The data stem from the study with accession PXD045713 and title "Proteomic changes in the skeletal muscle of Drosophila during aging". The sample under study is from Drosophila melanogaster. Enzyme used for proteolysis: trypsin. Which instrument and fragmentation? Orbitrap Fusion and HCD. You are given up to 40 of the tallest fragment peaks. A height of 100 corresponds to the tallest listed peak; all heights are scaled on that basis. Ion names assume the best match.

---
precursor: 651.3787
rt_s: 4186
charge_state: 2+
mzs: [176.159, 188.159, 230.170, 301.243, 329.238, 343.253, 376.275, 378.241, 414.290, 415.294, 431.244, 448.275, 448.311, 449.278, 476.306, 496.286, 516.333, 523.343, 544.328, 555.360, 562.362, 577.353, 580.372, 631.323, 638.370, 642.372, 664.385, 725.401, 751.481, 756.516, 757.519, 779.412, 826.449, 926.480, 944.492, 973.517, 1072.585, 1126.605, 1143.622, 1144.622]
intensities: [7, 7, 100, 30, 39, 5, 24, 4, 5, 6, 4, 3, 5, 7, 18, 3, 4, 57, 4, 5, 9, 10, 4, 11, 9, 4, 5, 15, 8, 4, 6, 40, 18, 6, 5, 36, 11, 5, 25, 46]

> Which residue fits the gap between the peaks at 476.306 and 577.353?
The residue matching the gap of 101.047 is threonine (T), residue mass 101.048.

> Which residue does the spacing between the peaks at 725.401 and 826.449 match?
The separation is 101.048, consistent with threonine (T) at residue mass 101.048.

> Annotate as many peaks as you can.
whole tag (230.170) | a1 (301.243) | b1 (329.238) | y1 (376.275) | a2 (448.311) | b2 (476.306) | y2 (523.343) | b3 (577.353) | y3 (638.370) | prec-H2O++ (642.372) | b4 (664.385) | y4 (725.401) | b5 (779.412) | y5 (826.449) | b6 (926.480) | y6 (973.517)

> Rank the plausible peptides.
- [TMT6plex]-VFTSDFK[TMT6plex] (confidence 99%)

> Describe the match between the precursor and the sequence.
By calculation the m/z is 651.3789, which means an error of -0.3 ppm.

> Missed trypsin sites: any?
Count: 0.

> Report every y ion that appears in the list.
y1, y2, y3, y4, y5 and y6.

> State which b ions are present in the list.
b1, b2, b3, b4, b5 and b6.